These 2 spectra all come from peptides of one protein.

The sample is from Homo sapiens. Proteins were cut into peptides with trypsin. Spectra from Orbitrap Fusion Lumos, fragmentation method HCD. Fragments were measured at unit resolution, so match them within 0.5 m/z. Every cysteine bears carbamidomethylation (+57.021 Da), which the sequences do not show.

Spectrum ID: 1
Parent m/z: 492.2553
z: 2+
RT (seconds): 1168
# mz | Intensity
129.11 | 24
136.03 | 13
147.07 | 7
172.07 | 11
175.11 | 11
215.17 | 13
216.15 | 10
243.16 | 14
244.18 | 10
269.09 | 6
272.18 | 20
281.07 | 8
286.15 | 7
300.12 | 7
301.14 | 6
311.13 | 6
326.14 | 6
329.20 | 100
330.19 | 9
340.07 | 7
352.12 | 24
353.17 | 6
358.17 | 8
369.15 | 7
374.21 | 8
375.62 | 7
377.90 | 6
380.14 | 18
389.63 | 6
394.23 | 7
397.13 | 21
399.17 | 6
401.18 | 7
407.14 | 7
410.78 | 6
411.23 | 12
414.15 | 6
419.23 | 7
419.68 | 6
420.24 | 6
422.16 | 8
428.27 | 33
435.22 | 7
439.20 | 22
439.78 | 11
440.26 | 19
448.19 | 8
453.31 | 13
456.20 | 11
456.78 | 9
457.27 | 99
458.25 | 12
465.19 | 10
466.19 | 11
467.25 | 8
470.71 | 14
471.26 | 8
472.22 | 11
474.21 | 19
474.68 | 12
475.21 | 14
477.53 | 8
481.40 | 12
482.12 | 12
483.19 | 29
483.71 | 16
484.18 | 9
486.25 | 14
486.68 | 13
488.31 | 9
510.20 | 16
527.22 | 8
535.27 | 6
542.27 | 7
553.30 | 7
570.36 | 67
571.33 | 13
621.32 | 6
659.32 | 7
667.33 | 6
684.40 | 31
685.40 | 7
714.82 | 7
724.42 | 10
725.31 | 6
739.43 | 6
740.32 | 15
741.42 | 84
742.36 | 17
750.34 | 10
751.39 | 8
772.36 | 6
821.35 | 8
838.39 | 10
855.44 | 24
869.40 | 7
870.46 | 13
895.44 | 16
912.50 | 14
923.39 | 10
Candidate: AGNGNLQGPR - very high
Matched peaks: {"b2": 129.11, "y1": 175.11, "a3": 215.17, "b3": 243.16, "y2": 272.18, "b4": 300.12, "y3-H2O": 311.13, "y3": 329.20, "b5-NH3": 397.13, "b5": 414.15, "y8^2": 428.27, "y9^2": 456.78, "y4": 457.27, "y4 isotope": 458.25, "prec-H2O^2": 483.19, "b6": 527.22, "y5-NH3": 553.30, "y5": 570.36, "y5 isotope": 571.33, "y6-NH3": 667.33, "y6": 684.40, "y6 isotope": 685.40, "y7-NH3": 724.42, "y7-NH3 isotope": 725.31, "y7": 741.42, "y7 isotope": 742.36, "y8-NH3": 838.39, "y8": 855.44, "y9-NH3": 895.44, "y9": 912.50}

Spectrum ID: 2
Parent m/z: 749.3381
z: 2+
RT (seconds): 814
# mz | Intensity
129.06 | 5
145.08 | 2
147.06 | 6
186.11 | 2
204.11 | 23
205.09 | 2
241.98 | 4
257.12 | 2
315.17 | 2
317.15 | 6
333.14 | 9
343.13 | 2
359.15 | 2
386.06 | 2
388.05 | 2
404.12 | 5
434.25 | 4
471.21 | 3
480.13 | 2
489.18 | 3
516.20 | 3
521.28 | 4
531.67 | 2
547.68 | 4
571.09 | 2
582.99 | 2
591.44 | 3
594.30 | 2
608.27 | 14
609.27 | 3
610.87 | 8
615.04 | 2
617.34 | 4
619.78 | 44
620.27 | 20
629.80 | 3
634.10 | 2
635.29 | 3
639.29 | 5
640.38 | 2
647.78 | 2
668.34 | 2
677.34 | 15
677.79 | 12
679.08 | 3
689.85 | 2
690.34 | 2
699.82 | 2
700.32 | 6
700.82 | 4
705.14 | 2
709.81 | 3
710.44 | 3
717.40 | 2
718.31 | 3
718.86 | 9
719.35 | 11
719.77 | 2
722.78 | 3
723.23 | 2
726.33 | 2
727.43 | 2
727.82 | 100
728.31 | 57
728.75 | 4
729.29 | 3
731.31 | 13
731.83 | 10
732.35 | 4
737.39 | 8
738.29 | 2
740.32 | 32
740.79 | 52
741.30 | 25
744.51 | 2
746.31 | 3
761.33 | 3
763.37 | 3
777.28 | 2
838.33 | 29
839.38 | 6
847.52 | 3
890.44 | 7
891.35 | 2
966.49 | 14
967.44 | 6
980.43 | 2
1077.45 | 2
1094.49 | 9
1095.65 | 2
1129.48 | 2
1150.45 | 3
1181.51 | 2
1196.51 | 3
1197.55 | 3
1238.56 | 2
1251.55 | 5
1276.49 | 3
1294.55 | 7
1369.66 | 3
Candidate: [Carbamyl]-TDGSQKTESSTEGK - high
Matched peaks: {"y1-H2O": 129.06, "b1": 145.08, "y1": 147.06, "y2-H2O": 186.11, "y2": 204.11, "b2-H2O": 241.98, "y3-H2O": 315.17, "b3": 317.15, "y3": 333.14, "b4-H2O": 386.06, "b4": 404.12, "y4": 434.25, "y5": 521.28, "y6": 608.27, "y6 isotope": 609.27, "y12-H2O^2": 610.87, "y12^2": 619.78, "y13^2": 677.34, "y7-H2O": 719.35, "y7": 737.39, "y7 isotope": 738.29, "prec-H2O^2": 740.79, "b7": 761.33, "y8": 838.33, "y8 isotope": 839.38, "b8": 890.44, "b8 isotope": 891.35, "y9": 966.49, "y9 isotope": 967.44, "y10-NH3": 1077.45, "y10": 1094.49, "y10 isotope": 1095.65, "y11": 1181.51, "y12": 1238.56, "b12-H2O": 1276.49, "b12": 1294.55}

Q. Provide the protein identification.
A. Matrin-3 (MATR3, P43243).

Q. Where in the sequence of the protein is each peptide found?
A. AGNGNLQGPR (378-387), TDGSQKTESSTEGK (612-625).

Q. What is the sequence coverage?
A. The coverage comes to 24 of 847 residues, or 3%.